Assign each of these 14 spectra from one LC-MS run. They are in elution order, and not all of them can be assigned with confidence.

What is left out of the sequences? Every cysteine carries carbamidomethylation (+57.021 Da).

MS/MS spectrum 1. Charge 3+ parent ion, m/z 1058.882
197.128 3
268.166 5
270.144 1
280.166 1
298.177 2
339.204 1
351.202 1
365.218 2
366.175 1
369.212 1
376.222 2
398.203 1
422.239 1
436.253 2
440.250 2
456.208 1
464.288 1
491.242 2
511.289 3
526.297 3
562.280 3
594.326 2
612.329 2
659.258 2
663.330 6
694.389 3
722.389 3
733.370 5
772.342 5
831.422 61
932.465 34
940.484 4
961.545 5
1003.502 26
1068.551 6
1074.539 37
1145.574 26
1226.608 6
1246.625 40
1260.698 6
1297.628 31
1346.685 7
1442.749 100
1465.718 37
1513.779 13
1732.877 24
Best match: AAQSN(+0.98)GEIKPAASAPAPVAPVTAAATPATADASAK
Reliability: strong, 85%
Alternative assignments: something unlisted - very weak, 15%
Measured neutral mass: 3173.624 Da
Marked peaks: 197.128 int(PV), 268.166 int(APV), 270.144 int(ATP), 280.166 int(PVT-H2O), 298.177 int(PVT), 339.204 int(APVA), 365.218 int(PAPV), 369.212 int(APVT), 376.222 y4, 398.203 int(PAASA), 436.253 int(PAPVA), 440.250 int(PVTAA), 456.208 int(PATAD), 464.288 int(PVAPV), 491.242 y5, 511.289 int(PVTAAA), 562.280 y6, 659.258 b7, 663.330 y7, 733.370 b16++, 772.342 b8, 831.422 y9, 932.465 y10, 1003.502 y11, 1068.551 b11, 1074.539 y12, 1145.574 y13, 1226.608 b13, 1246.625 y14, 1297.628 b14, 1442.749 y16, 1465.718 b16, 1513.779 y17, 1732.877 b19

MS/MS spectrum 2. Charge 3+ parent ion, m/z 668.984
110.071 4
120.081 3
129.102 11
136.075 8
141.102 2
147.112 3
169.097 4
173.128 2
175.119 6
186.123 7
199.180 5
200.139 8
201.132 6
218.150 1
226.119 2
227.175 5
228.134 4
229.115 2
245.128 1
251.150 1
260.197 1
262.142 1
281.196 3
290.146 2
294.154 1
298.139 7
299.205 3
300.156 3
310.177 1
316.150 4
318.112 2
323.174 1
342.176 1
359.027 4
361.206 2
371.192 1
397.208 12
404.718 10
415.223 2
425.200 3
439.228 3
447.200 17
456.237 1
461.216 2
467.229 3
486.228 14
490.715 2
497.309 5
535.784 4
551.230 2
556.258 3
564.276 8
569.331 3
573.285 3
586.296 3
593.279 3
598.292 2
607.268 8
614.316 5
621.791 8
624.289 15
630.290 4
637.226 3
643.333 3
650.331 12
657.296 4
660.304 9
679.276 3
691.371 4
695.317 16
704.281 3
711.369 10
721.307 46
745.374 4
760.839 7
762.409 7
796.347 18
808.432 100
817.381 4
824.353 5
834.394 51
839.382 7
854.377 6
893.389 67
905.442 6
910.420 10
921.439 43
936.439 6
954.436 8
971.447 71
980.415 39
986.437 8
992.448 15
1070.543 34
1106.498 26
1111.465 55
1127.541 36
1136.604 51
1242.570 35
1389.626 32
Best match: GKIDAMFN(+0.98)GVHINSTEDR
Reliability: very strong, 99%
Measured neutral mass: 2003.930 Da
Marked peaks: 110.071 imm H, 120.081 imm F, 141.102 b3-H2O++, 169.097 b2-NH3, 175.119 y1, 186.123 b2, 200.139 int(IN-CO), 228.134 int(IN), 251.150 int(HI), 281.196 b3-H2O, 290.146 y2, 294.154 int(GVH), 299.205 b3, 300.156 int(IDA), 318.112 int(DAM), 397.208 b4-NH3, 486.228 y8++, 564.276 y10++, 598.292 b6-H2O, 607.268 y5, 621.791 y11++, 695.317 y12++, 704.281 y6-NH3, 721.307 y6, 745.374 b7-H2O, 760.839 y13++, 796.347 y14++, 817.381 y7-NH3, 834.394 y7, 910.420 y16++, 954.436 y8-NH3, 971.447 y8, 1070.543 y9, 1127.541 y10, 1242.570 y11, 1389.626 y12

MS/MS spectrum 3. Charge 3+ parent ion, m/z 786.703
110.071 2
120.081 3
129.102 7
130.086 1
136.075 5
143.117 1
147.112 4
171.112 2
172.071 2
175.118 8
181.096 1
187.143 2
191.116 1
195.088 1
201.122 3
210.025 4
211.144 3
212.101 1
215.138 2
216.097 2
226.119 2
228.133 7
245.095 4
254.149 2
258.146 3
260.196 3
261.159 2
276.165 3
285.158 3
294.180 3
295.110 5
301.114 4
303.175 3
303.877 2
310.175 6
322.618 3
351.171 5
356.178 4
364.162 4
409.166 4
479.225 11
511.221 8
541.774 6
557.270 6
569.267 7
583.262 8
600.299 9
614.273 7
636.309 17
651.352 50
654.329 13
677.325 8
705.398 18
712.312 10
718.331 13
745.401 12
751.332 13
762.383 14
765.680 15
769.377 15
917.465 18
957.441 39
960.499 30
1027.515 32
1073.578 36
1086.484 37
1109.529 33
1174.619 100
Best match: KYGHNEIDEPM(+15.99)FTQPLMYK via the M+1 peak
Reliability: strong, 90%
Measured neutral mass: 2357.087 Da (M+1 peak)
Marked peaks: 110.071 imm H, 120.081 imm F, 129.102 y1-H2O, 130.086 y1-NH3, 136.075 imm Y, 147.112 y1, 310.175 y2, 479.225 b8++, 583.262 b5-NH3, 636.309 y10++, 651.352 y5, 762.383 y6-NH3, 957.441 b8, 1086.484 b9

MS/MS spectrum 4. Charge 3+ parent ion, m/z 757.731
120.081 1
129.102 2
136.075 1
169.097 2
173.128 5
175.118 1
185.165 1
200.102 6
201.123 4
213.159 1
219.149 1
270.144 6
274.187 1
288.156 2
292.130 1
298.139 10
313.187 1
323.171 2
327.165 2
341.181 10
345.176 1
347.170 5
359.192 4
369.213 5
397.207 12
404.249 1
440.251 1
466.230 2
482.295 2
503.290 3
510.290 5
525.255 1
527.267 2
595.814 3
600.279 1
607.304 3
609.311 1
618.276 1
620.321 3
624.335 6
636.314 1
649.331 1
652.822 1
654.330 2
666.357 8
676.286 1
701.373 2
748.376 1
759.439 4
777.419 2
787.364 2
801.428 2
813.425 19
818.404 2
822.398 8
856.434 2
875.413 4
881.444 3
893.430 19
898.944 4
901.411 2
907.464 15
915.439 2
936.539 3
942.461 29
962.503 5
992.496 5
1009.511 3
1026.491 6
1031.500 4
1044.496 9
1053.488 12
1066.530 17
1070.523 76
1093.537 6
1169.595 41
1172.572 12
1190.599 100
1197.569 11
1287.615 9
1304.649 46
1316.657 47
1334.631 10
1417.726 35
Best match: not identified
Measured neutral mass: 2270.171 Da

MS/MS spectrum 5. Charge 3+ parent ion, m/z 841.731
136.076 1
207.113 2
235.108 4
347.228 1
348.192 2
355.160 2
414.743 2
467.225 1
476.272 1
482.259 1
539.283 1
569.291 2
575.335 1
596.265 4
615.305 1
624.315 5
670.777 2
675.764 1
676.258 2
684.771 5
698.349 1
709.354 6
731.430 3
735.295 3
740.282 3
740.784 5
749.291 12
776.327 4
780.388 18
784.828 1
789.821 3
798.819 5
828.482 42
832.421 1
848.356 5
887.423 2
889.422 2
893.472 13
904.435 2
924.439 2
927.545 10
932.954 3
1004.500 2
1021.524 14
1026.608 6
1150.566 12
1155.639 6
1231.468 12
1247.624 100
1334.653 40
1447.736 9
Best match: ENTEGEYSGLEHEVVPGVVESLK with a sodium ion in place of a proton (+21.982 Da) (unlocalised)
Reliability: weak, 40%
Alternative assignments: something unlisted - weak, 60%
Measured neutral mass: 2522.171 Da
Marked peaks: 136.076 imm Y, 347.228 y3, 414.743 y8++, 476.272 y4, 482.259 int(PGVVE), 569.291 int(PGVVES), 575.335 y5, 675.764 b12-H2O++, 676.258 b12-NH3++, 684.771 b12++, 731.430 y7, 740.282 b13-H2O++, 740.784 b13-NH3++, 749.291 b13++, 789.821 b14-H2O++, 798.819 b14++, 828.482 y8, 848.356 b15++, 927.545 y9, 1026.608 y10, 1155.639 y11, 1231.468 b11

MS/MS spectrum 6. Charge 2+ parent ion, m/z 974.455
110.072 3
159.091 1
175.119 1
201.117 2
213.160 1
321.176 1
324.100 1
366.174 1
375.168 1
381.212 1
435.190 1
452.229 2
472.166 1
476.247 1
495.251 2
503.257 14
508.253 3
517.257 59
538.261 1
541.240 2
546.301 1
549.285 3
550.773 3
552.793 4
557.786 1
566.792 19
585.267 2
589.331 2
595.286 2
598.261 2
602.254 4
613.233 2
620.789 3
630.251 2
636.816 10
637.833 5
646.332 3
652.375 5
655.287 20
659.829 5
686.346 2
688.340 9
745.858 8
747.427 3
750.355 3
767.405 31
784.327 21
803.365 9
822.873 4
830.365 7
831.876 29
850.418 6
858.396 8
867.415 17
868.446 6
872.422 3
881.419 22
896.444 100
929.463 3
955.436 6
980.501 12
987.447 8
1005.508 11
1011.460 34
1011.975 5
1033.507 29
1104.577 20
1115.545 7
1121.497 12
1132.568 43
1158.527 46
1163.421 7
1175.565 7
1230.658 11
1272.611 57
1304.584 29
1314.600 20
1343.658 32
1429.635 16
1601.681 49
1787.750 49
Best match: ESDTGIAPPSTWDLVSDR via the M+2 peak
Reliability: weak, 45%
Alternative assignments: something unlisted - weak, 55%
Measured neutral mass: 1946.895 Da (M+2 peak)
Marked peaks: 159.091 imm W, 175.119 y1, 472.166 b5-H2O, 476.247 y4, 589.331 y5, 636.816 y11++, 686.346 y6-H2O, 872.422 y7-H2O, 955.436 b10, 1158.527 y10-NH3, 1175.565 y10, 1272.611 y11, 1343.658 y12

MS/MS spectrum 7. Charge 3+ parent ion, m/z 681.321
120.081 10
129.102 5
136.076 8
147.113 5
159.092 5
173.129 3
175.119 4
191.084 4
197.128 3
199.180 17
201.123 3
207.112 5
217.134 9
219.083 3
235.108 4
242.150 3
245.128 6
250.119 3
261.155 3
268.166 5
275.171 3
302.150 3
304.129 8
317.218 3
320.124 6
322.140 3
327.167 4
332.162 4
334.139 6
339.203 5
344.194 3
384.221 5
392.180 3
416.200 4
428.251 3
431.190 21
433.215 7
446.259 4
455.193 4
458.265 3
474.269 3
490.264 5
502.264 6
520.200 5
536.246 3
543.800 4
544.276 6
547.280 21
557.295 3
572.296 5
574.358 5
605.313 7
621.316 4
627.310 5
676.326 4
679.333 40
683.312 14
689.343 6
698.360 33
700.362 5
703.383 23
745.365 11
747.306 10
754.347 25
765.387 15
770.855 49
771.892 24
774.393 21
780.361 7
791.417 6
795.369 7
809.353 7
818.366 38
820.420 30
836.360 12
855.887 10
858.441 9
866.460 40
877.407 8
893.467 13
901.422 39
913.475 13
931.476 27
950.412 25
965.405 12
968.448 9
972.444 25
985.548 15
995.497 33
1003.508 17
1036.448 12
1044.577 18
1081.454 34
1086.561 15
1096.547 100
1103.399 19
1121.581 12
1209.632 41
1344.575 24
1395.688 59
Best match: none found
Measured neutral mass: 2040.941 Da

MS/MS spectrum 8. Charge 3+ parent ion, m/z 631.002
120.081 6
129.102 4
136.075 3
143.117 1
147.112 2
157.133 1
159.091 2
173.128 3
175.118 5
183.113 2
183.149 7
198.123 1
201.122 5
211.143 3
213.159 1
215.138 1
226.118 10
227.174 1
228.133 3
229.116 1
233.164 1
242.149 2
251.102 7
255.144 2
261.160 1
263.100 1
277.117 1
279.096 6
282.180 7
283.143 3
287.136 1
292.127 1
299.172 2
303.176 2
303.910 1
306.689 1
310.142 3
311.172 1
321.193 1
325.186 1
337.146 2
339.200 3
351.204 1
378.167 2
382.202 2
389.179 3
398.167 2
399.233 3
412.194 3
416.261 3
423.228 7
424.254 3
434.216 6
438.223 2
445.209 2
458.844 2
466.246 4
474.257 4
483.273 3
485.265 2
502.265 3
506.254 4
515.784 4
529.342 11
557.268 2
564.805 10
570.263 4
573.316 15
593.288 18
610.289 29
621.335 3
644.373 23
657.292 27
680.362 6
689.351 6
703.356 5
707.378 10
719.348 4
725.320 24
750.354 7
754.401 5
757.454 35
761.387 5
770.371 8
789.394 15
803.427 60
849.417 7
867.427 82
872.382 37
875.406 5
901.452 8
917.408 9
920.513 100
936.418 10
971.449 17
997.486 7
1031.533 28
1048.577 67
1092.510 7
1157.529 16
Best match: VTVLGAAGGIGQPLSM(+15.99)LM(+31.99)K
Reliability: weak, 40%
Alternative assignments: something unlisted - weak, 60%
Measured neutral mass: 1889.984 Da
Marked peaks: 129.102 y1-H2O, 147.112 y1, 173.128 a2, 183.113 b2-H2O, 201.122 b2, 277.117 y4-NH3++, 282.180 b3-H2O, 310.142 y2, 423.228 y3, 434.216 y7++, 570.263 y4, 657.292 y5, 770.371 y6, 803.427 y7-CH4SO, 849.417 y7-H2O, 867.427 y7

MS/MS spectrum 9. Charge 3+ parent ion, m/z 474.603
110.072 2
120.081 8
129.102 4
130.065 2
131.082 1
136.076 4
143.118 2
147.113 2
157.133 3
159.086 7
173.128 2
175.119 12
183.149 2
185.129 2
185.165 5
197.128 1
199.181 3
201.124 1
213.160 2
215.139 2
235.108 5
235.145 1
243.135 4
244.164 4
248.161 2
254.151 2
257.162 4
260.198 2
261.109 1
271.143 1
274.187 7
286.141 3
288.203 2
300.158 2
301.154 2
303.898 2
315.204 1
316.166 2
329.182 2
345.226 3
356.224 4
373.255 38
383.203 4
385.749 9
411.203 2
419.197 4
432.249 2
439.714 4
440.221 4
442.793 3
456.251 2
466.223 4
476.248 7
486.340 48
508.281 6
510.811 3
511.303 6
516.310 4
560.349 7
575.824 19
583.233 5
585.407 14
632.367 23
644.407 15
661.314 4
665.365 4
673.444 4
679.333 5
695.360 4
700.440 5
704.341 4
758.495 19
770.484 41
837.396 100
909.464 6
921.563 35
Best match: GTIEIVSDVIVVR + a sodium ion in place of a proton (+21.982 Da) (site open)
Reliability: strong, 90%
Measured neutral mass: 1420.787 Da
Marked peaks: 131.082 a2, 175.119 y1, 185.165 int(IV-CO), 197.128 int(TI-H2O), 213.160 int(IV), 215.139 int(TI), 243.135 int(IE), 244.164 a3, 254.151 b3-H2O, 257.162 y2-NH3, 274.187 y2, 373.255 y3, 486.340 y4, 511.303 y9++, 575.824 y10++, 585.407 y5, 632.367 y11++, 837.396 b8

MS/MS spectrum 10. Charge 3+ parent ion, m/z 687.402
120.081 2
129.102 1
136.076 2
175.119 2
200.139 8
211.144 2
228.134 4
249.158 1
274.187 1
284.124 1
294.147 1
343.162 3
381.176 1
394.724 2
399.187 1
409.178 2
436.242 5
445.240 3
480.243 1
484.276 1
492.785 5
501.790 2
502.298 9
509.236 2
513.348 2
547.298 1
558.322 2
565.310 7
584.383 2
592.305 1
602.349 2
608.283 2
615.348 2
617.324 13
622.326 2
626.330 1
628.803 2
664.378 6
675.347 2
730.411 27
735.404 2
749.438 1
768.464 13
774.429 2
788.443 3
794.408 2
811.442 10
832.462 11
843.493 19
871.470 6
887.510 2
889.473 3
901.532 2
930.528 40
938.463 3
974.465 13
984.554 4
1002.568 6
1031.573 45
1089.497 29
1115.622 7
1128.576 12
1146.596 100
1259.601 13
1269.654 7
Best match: IPVVGGHAGITILPLISQM(+15.99)K
Reliability: strong, 90%
Measured neutral mass: 2059.184 Da
Marked peaks: 129.102 y1-H2O, 211.144 b2, 294.147 y2, 394.724 b9++, 445.240 y4-CH4SO, 492.785 b11-H2O++, 501.790 b11++, 509.236 y4, 558.322 b12++, 622.326 y5, 735.404 y6, 768.464 y7-CH4SO, 788.443 b9, 832.462 y7, 901.532 b10, 984.554 b11-H2O, 1002.568 b11

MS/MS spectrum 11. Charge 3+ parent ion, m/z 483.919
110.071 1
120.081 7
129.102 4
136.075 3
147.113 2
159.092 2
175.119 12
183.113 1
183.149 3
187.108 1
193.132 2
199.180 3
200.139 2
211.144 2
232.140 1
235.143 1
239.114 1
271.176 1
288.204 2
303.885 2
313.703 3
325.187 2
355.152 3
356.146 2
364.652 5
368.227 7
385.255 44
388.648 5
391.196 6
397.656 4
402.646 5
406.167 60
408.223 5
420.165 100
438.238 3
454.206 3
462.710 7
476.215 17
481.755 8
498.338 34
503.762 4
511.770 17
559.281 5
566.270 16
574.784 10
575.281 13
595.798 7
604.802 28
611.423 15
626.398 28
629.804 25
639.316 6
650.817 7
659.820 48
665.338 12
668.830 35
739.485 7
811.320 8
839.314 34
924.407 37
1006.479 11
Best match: IQGEFPEILPIR plus a calcium ion in place of two protons (+37.947 Da), site not determined
Reliability: strong, 90%
Measured neutral mass: 1448.735 Da
Marked peaks: 120.081 imm F, 175.119 y1, 183.149 int(LP-CO), 193.132 y3++, 211.144 int(LP), 271.176 a3, 288.204 y2, 368.227 y3-NH3, 385.255 y3, 438.238 y7++, 498.338 y4, 511.770 y8++, 575.281 b5, 595.798 y10-H2O++, 604.802 y10++, 611.423 y5, 659.820 y11-H2O++, 668.830 y11++, 839.314 b7

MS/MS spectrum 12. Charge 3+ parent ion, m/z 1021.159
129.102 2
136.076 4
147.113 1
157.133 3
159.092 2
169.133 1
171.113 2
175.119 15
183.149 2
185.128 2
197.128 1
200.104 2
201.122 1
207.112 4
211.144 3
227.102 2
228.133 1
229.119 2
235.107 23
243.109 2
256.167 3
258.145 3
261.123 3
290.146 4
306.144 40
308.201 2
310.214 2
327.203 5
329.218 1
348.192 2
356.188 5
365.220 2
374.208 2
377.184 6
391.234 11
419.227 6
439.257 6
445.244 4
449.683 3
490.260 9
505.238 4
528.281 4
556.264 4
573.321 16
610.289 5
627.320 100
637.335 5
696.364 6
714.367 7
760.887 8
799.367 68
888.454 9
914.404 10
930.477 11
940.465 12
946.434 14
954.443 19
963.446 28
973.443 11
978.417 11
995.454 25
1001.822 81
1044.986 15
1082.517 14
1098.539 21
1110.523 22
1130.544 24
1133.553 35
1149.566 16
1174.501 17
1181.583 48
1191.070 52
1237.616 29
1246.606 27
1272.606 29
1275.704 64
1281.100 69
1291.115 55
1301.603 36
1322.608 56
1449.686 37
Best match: YAAIAQNAGLVPIVEPEILM(+15.99)DGDHSIDR and a calcium ion in place of two protons (+37.947 Da), position not fixed by the fragments
Reliability: weak, 40%
Alternative assignments: something unlisted - weak, 60%
Measured neutral mass: 3060.455 Da
Marked peaks: 136.076 imm Y, 175.119 y1, 207.112 a2, 235.107 b2, 243.109 int(NAG), 256.167 int(AAI), 290.146 y2, 306.144 b3, 310.214 int(LVP), 327.203 int(AAIA), 374.208 int(ILM(+15.99)), 391.234 a4, 419.227 b4, 490.260 b5, 610.289 y5-NH3, 627.320 y5, 714.367 b7-H2O, 799.367 y7, 914.404 y8, 963.446 y17-CH4SO++, 995.454 y17++, 1044.986 y18++, 1174.501 y10, 1449.686 y27++

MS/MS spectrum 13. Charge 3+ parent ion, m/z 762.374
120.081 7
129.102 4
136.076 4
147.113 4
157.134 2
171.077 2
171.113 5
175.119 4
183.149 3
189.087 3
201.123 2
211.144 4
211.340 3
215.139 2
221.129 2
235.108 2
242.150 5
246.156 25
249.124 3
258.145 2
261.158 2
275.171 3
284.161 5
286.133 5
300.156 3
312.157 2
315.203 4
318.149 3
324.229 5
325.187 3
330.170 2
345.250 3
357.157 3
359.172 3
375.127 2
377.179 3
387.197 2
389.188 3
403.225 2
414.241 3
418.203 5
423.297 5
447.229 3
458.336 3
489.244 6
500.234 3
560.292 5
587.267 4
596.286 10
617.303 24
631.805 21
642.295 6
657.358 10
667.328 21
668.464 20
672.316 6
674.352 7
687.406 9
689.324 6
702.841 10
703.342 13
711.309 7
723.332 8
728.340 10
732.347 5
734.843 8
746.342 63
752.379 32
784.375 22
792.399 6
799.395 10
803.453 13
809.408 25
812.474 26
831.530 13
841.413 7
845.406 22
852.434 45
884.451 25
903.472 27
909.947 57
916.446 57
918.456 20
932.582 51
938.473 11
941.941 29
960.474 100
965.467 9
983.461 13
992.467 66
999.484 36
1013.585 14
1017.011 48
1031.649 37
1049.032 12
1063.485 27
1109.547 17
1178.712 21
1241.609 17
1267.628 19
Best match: no reliable match
Measured neutral mass: 2284.100 Da

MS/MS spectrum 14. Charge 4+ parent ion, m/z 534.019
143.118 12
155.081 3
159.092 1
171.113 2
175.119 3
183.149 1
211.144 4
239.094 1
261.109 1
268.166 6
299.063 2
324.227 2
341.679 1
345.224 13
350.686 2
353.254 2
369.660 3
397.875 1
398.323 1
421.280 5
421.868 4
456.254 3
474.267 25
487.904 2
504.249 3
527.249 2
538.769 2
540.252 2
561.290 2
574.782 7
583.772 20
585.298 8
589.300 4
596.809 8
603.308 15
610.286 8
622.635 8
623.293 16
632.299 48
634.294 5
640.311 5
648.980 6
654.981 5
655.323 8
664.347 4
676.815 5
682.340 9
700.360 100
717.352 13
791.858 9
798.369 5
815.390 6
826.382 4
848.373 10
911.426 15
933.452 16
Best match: GIPGLLWETSLLDPEEGIR and a calcium ion in place of two protons (+37.947 Da), position not fixed by the fragments
Reliability: strong, 90%
Measured neutral mass: 2132.047 Da
Marked peaks: 143.118 a2, 155.081 int(PG), 159.092 imm W, 171.113 b2, 175.119 y1, 183.149 int(IP-CO), 211.144 int(IP), 268.166 b3, 341.679 y6-H2O++, 345.224 y3, 350.686 y6++, 456.254 y4-H2O, 474.267 y4, 540.252 y9++, 583.772 y10++, 585.298 y5-H2O, 603.308 y5, 634.294 y11++, 700.360 y6, 791.858 y13++, 933.452 y16++

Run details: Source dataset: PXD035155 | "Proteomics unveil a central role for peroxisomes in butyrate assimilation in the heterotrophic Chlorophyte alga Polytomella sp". Source species: Polytomella sp. SAG 198.80. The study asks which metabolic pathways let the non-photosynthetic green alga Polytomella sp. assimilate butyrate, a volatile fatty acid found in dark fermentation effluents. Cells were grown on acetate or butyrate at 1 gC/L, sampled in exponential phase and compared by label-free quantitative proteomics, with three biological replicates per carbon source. Experimental condition: strain: SAG 198.80; material: cells; medium: HBP medium with butyrate (1 gC/L); time: exponential growth phase. Protease used: trypsin. The mass spectrometer used for acquisition was Q Exactive HF.